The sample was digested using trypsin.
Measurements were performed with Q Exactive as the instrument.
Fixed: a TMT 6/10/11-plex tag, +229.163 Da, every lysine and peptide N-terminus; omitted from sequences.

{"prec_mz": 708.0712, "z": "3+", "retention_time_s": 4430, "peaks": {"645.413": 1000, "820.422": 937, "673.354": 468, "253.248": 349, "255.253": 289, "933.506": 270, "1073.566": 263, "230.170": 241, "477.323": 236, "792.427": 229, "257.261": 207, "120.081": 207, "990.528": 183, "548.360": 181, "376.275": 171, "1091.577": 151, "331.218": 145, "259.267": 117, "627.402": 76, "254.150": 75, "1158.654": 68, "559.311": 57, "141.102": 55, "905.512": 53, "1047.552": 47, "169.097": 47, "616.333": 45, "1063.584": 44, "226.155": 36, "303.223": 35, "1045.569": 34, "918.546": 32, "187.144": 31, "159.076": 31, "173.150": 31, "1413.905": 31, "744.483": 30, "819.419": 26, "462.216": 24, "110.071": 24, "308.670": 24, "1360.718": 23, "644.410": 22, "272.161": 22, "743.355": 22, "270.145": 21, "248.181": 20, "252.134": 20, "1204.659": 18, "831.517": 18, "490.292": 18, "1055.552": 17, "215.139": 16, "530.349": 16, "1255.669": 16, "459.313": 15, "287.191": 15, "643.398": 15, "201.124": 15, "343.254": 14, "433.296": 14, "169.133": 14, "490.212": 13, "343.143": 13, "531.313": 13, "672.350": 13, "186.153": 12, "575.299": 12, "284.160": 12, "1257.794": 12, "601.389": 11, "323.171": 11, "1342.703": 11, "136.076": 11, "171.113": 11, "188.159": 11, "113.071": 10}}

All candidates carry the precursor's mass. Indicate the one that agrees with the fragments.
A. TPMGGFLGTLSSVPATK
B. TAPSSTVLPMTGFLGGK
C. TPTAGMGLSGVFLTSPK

Answer: A
Matched b and y ion counts: 16 for A, 3 for B and 3 for C.

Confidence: 0.99
Annotated peaks:
- y4, 645.413
- b6, 820.422
- b5, 673.354
- b7, 933.506
- b9-H2O, 1073.566
- whole tag, 230.170
- y2, 477.323
- a6, 792.427
- Imm-F, 120.081
- b8, 990.528
- y3, 548.360
- y1, 376.275
- b9, 1091.577
- b1, 331.218
- y4-H2O, 627.402
- int. LGT-H2O, 254.150
- b3, 559.311
- int. PA-CO, 141.102
- a7, 905.512
- int. PA, 169.097
- b4, 616.333
- a9, 1063.584
- a1, 303.223
- y7, 918.546
- int. TL-CO, 187.144
- int. GT, 159.076
- y5, 744.483
- b12-H2O, 1360.718
- int. LGT, 272.161
- int. PAT, 270.145
- int. PAT-H2O, 252.134
- b10, 1204.659
- y6, 831.517
- int. TL, 215.139
- y3-H2O, 530.349
- y2-H2O, 459.313
- int. LS, 201.124
- int. PMGGF, 490.212
- int. PMGG, 343.143
- a3, 531.313
- int. SVP, 284.160
- int. LG, 171.113